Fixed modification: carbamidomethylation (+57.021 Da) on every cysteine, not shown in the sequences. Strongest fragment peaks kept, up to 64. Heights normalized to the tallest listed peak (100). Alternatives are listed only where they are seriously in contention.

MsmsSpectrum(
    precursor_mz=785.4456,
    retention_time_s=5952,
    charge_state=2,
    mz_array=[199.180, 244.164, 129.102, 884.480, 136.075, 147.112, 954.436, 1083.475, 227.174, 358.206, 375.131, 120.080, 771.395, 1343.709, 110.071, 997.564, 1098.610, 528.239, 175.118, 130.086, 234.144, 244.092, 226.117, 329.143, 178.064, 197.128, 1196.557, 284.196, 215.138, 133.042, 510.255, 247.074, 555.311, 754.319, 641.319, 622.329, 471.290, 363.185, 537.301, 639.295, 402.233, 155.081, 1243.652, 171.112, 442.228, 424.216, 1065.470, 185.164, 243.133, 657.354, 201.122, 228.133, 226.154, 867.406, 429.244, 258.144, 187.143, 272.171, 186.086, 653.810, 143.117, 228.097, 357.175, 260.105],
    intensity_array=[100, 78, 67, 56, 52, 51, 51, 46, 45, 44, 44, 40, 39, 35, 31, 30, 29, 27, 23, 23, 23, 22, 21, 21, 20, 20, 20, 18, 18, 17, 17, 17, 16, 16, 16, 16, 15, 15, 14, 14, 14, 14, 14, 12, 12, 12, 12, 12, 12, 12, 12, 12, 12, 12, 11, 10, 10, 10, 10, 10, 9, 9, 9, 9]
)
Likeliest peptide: LLGSTTIINADNIPK [99%]
Molecular formula: C69H120N18O23
Calculated monoisotopic mass: 1568.8774 Da
Mass error: -0.5 ppm
Share of listed intensity explained: 41%
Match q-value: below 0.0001
Species: Sparus aurata
Order not fixed by the main ion series: S4-T5, A10-D11, N12-I13
Peak annotations: 147.112 = y1, 244.164 = y2, 471.290 = y4, 657.354 = y6, 771.395 = y7, 884.480 = y8, 997.564 = y9, 1098.610 = y10, 1343.709 = y13, 227.174 = b2, 284.196 = b3, 129.102 = y1-H2O, 130.086 = y1-NH3, 226.154 = y2-H2O, 555.311 = b6-H2O, 199.180 = a2, 258.144 = internal LGS

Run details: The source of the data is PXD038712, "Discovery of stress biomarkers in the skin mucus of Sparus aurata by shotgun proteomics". The sample analysed here came from Sparus aurata. The sample: material: skin mucus; treatment: hypoxia. Enzymatic digestion was performed using trypsin. The experiment used Q Exactive as its mass spectrometer.